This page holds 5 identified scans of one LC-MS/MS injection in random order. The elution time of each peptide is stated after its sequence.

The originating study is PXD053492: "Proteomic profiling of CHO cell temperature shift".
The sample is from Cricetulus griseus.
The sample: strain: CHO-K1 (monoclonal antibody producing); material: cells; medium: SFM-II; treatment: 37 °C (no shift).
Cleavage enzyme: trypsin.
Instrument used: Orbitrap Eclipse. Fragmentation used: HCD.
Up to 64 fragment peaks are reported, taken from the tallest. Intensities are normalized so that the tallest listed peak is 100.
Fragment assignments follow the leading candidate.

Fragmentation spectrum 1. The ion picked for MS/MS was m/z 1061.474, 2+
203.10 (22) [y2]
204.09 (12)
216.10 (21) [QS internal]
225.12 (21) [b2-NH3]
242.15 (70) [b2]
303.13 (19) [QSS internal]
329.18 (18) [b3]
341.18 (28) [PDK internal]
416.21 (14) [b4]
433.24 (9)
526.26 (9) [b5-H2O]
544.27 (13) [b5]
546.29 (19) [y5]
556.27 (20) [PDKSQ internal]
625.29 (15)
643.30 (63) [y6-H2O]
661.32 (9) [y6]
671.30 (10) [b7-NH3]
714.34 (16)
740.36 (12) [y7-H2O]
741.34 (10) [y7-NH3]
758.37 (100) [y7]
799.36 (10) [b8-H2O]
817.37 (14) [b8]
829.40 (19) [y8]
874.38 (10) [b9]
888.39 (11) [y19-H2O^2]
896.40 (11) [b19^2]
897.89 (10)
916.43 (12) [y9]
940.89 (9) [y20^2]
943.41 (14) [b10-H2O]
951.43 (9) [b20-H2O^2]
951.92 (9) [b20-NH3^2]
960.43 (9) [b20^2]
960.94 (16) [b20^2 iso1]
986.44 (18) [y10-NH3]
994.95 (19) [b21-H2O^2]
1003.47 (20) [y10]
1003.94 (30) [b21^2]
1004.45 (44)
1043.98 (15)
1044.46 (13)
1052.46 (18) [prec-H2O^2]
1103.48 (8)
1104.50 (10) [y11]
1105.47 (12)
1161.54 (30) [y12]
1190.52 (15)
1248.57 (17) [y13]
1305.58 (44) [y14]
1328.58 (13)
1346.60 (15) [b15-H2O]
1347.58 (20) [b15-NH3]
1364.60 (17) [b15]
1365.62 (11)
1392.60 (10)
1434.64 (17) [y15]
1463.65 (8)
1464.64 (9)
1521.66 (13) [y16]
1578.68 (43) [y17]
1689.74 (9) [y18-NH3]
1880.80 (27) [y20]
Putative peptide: LQSSQGSEGSGTSSAPDKSQSP, probability 99%
Eluted at 28.4 min

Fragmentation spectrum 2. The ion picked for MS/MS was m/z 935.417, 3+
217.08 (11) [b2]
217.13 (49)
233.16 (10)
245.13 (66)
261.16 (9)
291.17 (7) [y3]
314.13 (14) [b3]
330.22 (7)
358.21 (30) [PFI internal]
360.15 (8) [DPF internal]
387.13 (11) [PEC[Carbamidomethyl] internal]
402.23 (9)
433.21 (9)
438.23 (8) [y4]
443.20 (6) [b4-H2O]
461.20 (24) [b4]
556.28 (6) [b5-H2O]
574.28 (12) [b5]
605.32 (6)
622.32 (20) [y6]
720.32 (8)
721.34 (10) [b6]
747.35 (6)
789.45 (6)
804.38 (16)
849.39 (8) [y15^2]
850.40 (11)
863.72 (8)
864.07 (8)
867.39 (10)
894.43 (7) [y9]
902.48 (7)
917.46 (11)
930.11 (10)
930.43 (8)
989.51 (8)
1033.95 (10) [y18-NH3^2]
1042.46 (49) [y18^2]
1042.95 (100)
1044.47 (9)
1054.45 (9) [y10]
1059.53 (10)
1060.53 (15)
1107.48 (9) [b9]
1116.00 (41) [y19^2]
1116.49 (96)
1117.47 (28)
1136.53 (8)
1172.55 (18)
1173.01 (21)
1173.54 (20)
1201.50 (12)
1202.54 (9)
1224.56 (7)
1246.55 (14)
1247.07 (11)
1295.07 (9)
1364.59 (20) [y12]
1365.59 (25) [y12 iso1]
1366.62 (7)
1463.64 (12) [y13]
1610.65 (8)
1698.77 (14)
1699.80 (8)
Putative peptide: TDPFIFPEC[Carbamidomethyl]PHVYFC[Carbamidomethyl]GNTPSFGSK, probability 99%
Eluted at 108.8 min

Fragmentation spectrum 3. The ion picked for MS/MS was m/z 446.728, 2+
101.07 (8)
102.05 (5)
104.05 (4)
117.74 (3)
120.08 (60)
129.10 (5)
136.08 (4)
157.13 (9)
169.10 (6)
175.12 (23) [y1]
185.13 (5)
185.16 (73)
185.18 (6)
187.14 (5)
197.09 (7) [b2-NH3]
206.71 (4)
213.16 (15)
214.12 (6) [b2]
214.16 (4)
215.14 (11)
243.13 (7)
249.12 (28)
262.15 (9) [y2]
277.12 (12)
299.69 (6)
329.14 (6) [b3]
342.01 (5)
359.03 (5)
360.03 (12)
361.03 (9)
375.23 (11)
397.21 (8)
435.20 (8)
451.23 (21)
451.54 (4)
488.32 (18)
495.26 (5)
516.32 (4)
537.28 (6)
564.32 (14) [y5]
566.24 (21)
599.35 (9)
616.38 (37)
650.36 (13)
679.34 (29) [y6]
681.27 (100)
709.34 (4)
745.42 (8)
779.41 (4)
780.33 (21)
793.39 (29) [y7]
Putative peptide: VNDSKSSR, probability 98%
Further peaks fit a co-eluting peptide: FEQLISR, 2+, precursor 446.75. Ions: b2 277.12, y3 375.23, y4 488.32, y5 616.38, y6 745.42
Eluted at 52.6 min

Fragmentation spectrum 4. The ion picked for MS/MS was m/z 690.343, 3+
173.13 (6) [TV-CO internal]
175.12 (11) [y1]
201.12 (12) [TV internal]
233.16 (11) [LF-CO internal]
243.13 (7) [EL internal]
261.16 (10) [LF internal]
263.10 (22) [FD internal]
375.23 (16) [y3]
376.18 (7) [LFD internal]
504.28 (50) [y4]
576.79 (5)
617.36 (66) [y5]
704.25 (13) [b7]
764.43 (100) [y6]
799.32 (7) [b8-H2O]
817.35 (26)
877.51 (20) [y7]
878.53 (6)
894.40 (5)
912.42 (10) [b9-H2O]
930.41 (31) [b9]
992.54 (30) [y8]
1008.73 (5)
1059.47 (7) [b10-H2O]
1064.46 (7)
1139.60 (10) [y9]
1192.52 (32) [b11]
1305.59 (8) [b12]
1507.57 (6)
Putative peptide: AGPSDM[Oxidation]ELLFDIFLETVR, probability 99%
Eluted at 140.3 min

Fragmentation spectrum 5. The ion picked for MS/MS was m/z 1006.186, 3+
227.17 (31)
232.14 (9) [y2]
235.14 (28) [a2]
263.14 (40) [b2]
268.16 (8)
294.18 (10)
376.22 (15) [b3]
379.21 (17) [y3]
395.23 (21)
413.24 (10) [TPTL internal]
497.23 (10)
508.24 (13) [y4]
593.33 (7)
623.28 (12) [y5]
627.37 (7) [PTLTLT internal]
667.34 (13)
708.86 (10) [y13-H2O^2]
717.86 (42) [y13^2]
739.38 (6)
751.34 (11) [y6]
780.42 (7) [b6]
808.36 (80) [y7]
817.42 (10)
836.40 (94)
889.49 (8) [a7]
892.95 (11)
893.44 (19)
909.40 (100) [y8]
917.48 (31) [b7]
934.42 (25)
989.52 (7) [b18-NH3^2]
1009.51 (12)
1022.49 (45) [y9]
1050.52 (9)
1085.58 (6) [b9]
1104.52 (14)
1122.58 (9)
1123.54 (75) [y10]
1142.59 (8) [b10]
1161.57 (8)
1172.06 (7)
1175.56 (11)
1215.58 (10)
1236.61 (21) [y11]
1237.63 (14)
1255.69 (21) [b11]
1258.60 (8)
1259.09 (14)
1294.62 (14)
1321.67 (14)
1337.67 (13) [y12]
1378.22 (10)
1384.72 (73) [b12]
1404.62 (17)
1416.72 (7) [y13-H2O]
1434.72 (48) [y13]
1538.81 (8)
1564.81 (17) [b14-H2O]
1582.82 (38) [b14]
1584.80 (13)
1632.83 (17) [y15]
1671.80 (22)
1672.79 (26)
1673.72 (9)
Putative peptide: VYIYLQHPAGIEPTPTLTLTGQDEFGR, probability 99%
Eluted at 106.4 min